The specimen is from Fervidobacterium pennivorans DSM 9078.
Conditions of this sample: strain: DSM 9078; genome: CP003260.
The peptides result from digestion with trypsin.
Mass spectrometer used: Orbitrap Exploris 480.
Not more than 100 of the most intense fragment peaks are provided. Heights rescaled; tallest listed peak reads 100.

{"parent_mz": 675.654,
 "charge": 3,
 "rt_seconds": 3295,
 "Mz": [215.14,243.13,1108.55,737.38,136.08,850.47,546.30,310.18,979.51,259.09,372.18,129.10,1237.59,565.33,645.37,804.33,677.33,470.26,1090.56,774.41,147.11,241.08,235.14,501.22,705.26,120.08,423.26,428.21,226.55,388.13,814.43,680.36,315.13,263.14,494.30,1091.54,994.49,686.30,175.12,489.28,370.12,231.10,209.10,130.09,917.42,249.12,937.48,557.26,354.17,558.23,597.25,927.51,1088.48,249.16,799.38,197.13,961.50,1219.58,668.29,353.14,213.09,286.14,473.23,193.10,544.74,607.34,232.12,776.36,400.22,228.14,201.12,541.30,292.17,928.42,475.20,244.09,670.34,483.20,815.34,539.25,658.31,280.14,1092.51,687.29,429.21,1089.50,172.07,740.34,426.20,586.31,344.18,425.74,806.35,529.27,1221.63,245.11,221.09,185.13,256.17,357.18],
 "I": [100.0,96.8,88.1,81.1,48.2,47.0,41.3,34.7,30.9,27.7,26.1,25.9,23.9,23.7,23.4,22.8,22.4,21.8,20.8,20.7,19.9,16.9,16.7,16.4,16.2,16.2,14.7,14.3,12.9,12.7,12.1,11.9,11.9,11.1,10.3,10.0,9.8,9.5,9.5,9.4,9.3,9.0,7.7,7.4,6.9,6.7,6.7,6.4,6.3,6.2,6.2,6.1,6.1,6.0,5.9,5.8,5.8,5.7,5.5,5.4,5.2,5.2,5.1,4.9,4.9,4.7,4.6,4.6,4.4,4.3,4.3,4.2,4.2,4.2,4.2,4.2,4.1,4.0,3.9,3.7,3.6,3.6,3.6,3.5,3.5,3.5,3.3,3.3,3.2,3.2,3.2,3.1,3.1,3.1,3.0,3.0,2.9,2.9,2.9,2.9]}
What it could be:
1. AHAYDM(ox)VINGYEVGGGSIR | 0.99
Modified residues: oxidation on M6; Molecular formula: C87H133N25O29S; Backbone bonds with an ion: 13 of 18; Protein: Aspartate--tRNA ligase (aspS, H9UEJ4); Residues: 460-478
Annotation: immonium Y = 136.08, internal GGG = 172.07, y1 = 175.12, b2 = 209.10, b3 = 280.14, internal EVG = 286.14, b6^2+ = 353.14, y5 = 489.28, y6-17 = 529.27, b10^2+ = 544.74, y6 = 546.30, b5 = 558.23, y7 = 645.37, b6 = 705.26, b13^2+ = 740.34, y8 = 774.41, b7 = 804.33, b8 = 917.42, y9 = 937.48, y10 = 994.49, b10 = 1088.48, y11 = 1108.55, y12 = 1221.63
Likely interfering peptide: IEEELGDAAIYK (2+, m/z 675.84): y1 = 147.11, b2 = 243.13, y2 = 310.18, b3 = 372.18, y3 = 423.26, y4 = 494.30, b4 = 501.22, y5 = 565.33, y6 = 680.36, y7 = 737.38, y8 = 850.47, b9 = 928.42, y9 = 979.51, y11 = 1237.59